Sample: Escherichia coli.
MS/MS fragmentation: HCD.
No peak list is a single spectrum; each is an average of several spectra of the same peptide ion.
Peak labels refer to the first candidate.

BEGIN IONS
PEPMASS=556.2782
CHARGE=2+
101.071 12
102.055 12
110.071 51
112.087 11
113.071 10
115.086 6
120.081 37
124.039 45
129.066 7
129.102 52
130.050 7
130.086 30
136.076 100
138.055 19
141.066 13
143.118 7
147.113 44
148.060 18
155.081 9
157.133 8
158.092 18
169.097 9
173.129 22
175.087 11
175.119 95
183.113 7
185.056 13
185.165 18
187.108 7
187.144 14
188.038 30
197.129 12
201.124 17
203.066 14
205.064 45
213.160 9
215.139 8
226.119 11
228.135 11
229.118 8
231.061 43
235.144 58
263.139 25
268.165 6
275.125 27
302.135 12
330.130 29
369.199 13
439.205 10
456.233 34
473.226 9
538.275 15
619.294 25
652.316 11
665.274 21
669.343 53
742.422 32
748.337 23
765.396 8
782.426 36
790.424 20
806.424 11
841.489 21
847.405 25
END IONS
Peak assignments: [(110.071, "H immonium"), (112.087, "R-NH3 immonium"), (158.092, "y_1-NH3"), (175.119, "y_1"), (203.066, "a_2"), (231.061, "b_2"), (302.135, "a_3"), (330.130, "b_3"), (369.199, "y_3"), (439.205, "y_4-NH3"), (456.233, "y_4"), (538.275, "y_5-NH3"), (652.316, "y_6-NH3"), (669.343, "y_6"), (765.396, "y_7-NH3"), (782.426, "y_7")]
Peptide call: DDVLNVSGHR
ID confidence: secure
Alternative assignments: none close
Calculated monoisotopic mass: 1110.5418 Da
Matched intensity: 31%
Source protein: Acetyl-coenzyme A synthetase (acs, P27550)
Position in protein: 517-526
Stretches of unproven order: N5-V6, G8-H9